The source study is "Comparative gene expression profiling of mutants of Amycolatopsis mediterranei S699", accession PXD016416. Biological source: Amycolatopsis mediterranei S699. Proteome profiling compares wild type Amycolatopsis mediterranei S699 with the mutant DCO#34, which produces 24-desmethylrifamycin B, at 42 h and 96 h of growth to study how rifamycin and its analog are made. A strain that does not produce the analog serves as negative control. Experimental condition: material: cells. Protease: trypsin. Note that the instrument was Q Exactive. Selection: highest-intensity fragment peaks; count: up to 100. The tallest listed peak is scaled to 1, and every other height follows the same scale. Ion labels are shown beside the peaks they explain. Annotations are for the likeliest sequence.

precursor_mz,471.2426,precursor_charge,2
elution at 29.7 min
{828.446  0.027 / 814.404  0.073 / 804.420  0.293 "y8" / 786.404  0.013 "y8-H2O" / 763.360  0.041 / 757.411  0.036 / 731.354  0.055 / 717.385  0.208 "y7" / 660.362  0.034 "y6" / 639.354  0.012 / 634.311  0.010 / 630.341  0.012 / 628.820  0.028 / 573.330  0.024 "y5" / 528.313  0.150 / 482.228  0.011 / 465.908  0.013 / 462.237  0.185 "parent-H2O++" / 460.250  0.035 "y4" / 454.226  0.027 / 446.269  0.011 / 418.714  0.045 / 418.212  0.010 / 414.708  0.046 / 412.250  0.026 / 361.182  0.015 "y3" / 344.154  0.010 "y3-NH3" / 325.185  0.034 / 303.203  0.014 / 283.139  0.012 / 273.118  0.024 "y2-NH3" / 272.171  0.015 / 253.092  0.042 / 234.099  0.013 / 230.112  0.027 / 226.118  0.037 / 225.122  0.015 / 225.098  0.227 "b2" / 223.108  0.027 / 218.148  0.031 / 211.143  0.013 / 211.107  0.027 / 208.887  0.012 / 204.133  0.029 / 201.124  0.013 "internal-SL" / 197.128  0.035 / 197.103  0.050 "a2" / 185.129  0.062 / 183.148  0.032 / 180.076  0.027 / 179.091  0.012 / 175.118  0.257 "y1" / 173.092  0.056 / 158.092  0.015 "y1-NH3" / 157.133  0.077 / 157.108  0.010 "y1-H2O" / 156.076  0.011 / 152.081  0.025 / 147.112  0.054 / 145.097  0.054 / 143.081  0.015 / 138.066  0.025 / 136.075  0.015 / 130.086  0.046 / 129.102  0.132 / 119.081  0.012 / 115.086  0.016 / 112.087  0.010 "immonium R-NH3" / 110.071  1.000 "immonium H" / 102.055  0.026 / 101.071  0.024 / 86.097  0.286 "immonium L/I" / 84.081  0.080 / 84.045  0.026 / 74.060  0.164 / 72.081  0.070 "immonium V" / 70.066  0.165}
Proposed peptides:
#1 HSGSLVADR [99%]
Precursor mass error: -2.1 ppm; Matched intensity: 56%; Cleavages seen: 7 of 8; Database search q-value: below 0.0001; Protein: Large ribosomal subunit assembly factor BipA (bipA, A0A9R0P5I1); Residues: 515-523; Precursor neutral mass: 940.471 Da; Stretches of unproven order: A7-D8